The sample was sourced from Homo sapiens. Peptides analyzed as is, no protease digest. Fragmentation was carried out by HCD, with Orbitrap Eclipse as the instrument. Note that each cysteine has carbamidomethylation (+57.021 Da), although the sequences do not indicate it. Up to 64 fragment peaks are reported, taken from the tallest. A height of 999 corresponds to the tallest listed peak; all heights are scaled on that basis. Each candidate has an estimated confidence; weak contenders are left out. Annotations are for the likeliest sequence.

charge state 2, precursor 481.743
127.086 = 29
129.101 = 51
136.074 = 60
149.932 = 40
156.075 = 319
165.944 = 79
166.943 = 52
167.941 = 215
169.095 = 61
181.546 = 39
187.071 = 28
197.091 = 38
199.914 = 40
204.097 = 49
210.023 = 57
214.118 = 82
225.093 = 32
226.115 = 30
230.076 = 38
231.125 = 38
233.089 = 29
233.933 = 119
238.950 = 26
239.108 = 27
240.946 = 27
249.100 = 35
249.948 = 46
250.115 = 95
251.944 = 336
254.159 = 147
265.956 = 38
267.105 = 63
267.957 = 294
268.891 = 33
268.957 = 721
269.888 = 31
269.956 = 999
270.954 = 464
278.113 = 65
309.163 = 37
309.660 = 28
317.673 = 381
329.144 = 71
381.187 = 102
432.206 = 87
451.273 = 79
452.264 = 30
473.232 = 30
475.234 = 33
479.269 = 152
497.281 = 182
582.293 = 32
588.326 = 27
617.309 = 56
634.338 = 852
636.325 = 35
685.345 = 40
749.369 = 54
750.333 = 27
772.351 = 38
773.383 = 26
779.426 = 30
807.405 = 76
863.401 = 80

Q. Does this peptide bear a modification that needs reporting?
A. The answer is no.

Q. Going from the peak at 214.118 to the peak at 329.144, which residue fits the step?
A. With a residue mass of 115.027, aspartate (D) matches the gap of 115.026.

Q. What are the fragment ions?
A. y1 +H (156.075) | y3 +PQ (381.187) | y5 +PR (634.338) | y5²⁺ (317.673) | y6 +D (749.369) | y7 +N (863.401) | y7²⁺ (432.206) | b2 +VN (214.118) | b3 +D (329.144) | b5 +PR (582.293) | b7 +PQ (807.405) | y2-NH3 (267.105) | y5-NH3 (617.309) | y5-NH3²⁺ (309.163) | b2-NH3 (197.091) | prec-NH3²⁺ (473.232) | internal PRPQ (479.269)

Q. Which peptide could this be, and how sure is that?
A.
- VNDPRPQH (confidence 98%)